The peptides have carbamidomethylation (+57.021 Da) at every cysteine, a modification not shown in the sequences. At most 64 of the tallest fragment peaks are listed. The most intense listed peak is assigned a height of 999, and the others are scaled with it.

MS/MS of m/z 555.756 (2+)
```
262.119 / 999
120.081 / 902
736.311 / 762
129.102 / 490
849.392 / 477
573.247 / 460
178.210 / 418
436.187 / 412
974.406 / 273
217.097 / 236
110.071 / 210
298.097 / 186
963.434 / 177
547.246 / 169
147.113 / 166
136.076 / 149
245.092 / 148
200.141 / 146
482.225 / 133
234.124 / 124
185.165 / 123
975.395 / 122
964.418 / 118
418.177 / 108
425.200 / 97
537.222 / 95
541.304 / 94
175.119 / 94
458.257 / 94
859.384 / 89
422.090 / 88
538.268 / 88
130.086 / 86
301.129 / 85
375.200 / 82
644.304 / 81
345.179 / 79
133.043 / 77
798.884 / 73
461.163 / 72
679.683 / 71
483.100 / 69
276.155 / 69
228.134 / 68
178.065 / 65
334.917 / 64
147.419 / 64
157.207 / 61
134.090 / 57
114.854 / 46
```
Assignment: FNIYHCEK 99%
Mods: only the fixed ones | Formula: C50H71N13O14S | Monoisotopic mass: 1109.4964 Da | Explained intensity: 73% | Cleavages seen: 7 of 7 | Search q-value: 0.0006 | Measured neutral mass: 1109.497 Da | Order not fixed by the main ion series: none
Peak annotations: 147.113: y1 +K, 276.155: y2 +E, 436.187: y3 +C, 573.247: y4 +H, 736.311: y5 +Y, 849.392: y6 +I, 425.200: y6^2, 963.434: y7 +N, 482.225: y7^2, 262.119: b2 +FN, 375.200: b3 +I, 538.268: b4 +Y, 418.177: b6^2 +HC, 129.102: y1-H2O, 130.086: y1-NH3, 245.092: b2-NH3, 234.124: a2, 547.246: prec-NH3^2, 200.141: int(NI-CO), 228.134: int(NI), 298.097: int(HC), 301.129: int(YH), 461.163: int(YHC), 110.071: Imm-H, 120.081: Imm-F, 133.043: Imm-C(cam), 136.076: Imm-Y

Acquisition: Organism of origin: Macaca mulatta. Sample conditions: material: depleted plasma; health: cortical injury of primary motor cortex; time: 14 days after injury (before second infusion). The protease used was trypsin. Run on Orbitrap Fusion Lumos, fragmented with HCD.